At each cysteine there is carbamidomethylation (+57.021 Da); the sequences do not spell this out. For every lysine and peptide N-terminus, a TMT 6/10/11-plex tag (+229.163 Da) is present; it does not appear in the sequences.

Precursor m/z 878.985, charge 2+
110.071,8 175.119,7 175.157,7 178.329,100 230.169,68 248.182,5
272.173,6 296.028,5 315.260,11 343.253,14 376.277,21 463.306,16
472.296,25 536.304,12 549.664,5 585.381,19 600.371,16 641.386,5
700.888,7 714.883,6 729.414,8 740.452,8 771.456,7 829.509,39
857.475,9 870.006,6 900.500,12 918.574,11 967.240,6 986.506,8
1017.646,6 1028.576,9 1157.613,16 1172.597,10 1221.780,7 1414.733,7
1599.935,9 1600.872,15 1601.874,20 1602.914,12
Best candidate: IELWEQEHSK (prob. 99%)
PTMs: only the fixed ones; Elemental formula: C74[13C]8H127N17[15N]2O23; Monoisotopic mass: 1755.9561 Da; Matched intensity: 48%; Bonds covered: 9 of 9; Protein: Protein regulator of cytokinesis 1 (PRC1, O43663); Residues: 410-419; Taxon: Homo sapiens; Residues whose order the peaks leave open: none
Explained peaks: 376.277 [y1], 463.306 [y2], 600.371 [y3], 729.414 [y4], 857.475 [y5], 986.506 [y6], 1172.597 [y7], 1414.733 [y9], 343.253 [b1], 472.296 [b2], 585.381 [b3], 771.456 [b4], 900.500 [b5], 1028.576 [b6], 1157.613 [b7], 315.260 [a1], 110.071 [imm(H)], 230.169 [tag ion]

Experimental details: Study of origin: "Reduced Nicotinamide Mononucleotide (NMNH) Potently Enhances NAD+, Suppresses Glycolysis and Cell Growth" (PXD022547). Species of origin: Homo sapiens. Sample details: material: cultured cells. Digestion: trypsin. These are HCD spectra acquired on Orbitrap Fusion Lumos.